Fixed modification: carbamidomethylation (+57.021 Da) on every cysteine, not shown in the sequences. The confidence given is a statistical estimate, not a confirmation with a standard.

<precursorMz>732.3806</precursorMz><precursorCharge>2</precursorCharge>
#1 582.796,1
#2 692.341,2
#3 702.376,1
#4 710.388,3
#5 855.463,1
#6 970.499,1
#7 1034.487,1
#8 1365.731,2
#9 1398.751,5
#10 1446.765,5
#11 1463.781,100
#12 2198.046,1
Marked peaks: 692.341 = y5 | 1034.487 = y8 | 855.463 = y7-CH4SO | 970.499 = y8-CH4SO
Rank 1: TSIKDQVIEM(ox)QR - possible, 60%

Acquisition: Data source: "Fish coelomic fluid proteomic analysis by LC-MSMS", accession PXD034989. Proteins were digested with trypsin. What were the spectra measured on? timsTOF Pro.